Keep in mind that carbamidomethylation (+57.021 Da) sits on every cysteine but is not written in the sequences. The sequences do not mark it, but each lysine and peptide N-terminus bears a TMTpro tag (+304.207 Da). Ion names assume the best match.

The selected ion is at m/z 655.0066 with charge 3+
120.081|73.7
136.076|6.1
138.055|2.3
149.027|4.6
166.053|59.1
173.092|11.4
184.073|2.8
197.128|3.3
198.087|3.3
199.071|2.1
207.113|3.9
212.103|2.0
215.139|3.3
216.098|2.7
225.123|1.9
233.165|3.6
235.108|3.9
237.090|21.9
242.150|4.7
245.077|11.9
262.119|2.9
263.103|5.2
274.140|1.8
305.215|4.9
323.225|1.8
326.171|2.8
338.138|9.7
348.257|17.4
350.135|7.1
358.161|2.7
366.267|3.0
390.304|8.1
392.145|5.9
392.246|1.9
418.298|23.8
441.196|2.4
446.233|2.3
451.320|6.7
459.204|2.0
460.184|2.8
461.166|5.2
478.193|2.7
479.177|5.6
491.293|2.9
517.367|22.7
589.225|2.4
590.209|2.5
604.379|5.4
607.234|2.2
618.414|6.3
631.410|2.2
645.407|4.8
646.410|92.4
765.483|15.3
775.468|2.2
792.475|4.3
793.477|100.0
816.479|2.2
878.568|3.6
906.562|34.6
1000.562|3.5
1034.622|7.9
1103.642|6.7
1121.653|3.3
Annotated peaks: 166.053: y1 +M[+15.9949], 237.090: y2 +A, 338.138: y3 +T, 418.298: b1 +I, 517.367: b2 +V, 646.410: b3 +E, 793.477: b4 +F, 906.562: b5 +L, 1034.622: b6 +Q, 1121.653: b7 +S, 173.092: y2-CH4SO, 274.140: y3-CH4SO, 775.468: b4-H2O, 1103.642: b7-H2O, 390.304: a1, 618.414: a3, 765.483: a4, 878.568: a5, 197.128: int(IT-H2O), 198.087: int(QS-H2O), 207.113: int(SF-CO), 215.139: int(IT), 216.098: int(QS), 235.108: int(SF), 242.150: int(LQ), 245.077: int(DE), 263.103: int(FD), 350.135: int(SFD), 358.161: int(DEI), 392.145: int(FDE), 478.193: int(QSFD), 479.177: int(SFDE), 120.081: imm F, 305.215: whole tag
Likeliest peptide: IVEFLQSFDEITAM[+15.9949], 99%
Calculated monoisotopic mass: 1961.9981 Da
Error: -0.1 ppm
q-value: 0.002

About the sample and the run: Origin (species): Rattus norvegicus. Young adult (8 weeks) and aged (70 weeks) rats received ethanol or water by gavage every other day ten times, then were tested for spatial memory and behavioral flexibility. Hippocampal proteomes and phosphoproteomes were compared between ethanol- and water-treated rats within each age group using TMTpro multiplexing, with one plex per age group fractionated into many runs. Conditions of this sample: material: hippocampus; time: aged (70 weeks old at start); tmt mix: ethanol gavage and water gavage rats; fraction: 8. The enzyme used for digestion was trypsin. Analysis was carried out on Q Exactive HF.